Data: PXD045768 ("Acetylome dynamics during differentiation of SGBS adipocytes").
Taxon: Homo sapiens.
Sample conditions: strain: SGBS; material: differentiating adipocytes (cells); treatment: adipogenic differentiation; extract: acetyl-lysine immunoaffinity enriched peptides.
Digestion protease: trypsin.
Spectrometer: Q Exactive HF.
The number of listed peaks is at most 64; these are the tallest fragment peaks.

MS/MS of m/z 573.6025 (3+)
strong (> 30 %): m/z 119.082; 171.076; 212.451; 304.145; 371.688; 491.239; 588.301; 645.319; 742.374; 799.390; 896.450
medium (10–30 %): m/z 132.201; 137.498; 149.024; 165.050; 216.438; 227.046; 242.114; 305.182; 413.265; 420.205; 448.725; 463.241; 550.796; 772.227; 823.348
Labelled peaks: 305.182 is y3 +ASK; 420.205 is y4 +D; 491.239 is y5 +A; 588.301 is y6 +P; 645.319 is y7 +G; 742.374 is y8 +P; 371.688 is y8 2+; 799.390 is y9 +G; 896.450 is y10 +P; 448.725 is y10 2+; 823.348 is b8
Best match: TC[Carbamidomethyl]APQHGAPGPGPADASK, 90%
Theoretical neutral mass: 1717.7842 Da
Error: +0.8 ppm
Share of listed intensity explained: 47%
Bond coverage: 8 of 17
Protein: Filamin-A (FLNA, P21333)
Location: 2542-2559
Organism: Homo sapiens
Order not fixed by the main ion series: T1-A8, A16-K18